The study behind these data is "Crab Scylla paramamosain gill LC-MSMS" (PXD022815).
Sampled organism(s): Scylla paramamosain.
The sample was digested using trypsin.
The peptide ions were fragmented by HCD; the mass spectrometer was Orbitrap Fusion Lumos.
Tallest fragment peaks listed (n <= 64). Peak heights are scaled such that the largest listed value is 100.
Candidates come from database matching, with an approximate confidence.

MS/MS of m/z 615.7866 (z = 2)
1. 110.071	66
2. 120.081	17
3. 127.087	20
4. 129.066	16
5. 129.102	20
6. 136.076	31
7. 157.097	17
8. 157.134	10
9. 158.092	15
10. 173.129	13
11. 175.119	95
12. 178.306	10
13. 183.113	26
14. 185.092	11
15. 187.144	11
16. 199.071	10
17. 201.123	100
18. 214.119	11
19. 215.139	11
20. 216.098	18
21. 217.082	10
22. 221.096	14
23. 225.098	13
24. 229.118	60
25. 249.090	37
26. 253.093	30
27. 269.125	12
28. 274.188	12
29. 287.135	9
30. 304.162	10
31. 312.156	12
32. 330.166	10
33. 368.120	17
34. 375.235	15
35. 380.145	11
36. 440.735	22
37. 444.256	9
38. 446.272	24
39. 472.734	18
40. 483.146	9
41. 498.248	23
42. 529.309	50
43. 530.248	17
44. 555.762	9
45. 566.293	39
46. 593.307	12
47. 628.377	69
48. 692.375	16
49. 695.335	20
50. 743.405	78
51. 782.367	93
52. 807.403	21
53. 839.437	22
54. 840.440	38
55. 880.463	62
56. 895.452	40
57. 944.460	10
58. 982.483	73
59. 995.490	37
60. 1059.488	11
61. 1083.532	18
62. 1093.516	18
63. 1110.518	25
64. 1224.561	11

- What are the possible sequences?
  M(ox)TSLSEYVER, confident

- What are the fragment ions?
  175.119 y1, 782.367 y6, 982.483 y8, 895.452 y7, 566.293 y4, 249.090 b2, 136.076 Imm-Y, 695.335 y5, 1083.532 y9, 158.092 y1-17, 221.096 a2, 312.156 int LSE-18, 380.145 int SEY, 185.092 b2-64, 330.166 int LSE, 304.162 y2, 287.135 y2-17

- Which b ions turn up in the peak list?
  b2.

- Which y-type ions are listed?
  y1, y2, y4, y5, y6, y7, y8 and y9.

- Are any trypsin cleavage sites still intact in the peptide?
  Zero missed sites.

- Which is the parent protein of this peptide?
  Heat shock protein 83 (O3P69_005598, L7UUR5), residues 521 to 530.